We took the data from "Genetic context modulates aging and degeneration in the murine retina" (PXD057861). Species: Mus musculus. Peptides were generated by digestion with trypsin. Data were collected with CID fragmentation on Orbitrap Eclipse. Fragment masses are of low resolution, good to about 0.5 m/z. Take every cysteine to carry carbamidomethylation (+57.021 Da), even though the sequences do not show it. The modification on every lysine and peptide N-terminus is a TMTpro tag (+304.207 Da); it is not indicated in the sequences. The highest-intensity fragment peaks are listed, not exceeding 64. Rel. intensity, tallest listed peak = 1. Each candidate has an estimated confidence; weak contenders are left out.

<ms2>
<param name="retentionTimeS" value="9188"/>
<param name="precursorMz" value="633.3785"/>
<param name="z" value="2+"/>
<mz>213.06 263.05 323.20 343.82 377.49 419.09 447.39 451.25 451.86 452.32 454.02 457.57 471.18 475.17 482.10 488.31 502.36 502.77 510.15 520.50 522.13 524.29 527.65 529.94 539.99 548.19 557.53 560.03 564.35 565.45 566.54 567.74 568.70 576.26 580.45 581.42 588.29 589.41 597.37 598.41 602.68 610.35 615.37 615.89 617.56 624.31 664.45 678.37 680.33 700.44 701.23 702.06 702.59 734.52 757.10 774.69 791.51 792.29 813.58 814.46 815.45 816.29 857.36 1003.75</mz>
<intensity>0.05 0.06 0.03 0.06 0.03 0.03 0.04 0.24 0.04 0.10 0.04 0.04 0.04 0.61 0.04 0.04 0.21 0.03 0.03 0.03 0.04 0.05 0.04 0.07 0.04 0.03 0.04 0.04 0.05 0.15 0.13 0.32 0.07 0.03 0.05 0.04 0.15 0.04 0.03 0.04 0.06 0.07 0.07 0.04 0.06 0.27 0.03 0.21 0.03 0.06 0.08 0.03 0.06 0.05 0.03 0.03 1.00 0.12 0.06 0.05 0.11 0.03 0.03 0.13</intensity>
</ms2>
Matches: {"FLILPDML": 0.99}
Modifications: only the fixed ones | Formula: C55[13C]7H101N9[15N]2O14S | Theoretical neutral mass: 1264.7426 Da | Mass error: -0.1 ppm | Explained intensity: 46% | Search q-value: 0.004 | Observed mass: 1264.742 Da | Cleavage: one end was not made by the enzyme | Residues whose order the peaks leave open: F1-L2, P5-D6, M7-L8
Ions assigned: 263.05 (y2), 475.17 (y4), 565.45 (b2), 588.29 (y5), 589.41 (y5 isotope), 624.31 (parent-H2O²⁺), 678.37 (b3), 701.23 (y6), 702.06 (y6 isotope), 791.51 (b4), 1003.75 (b6)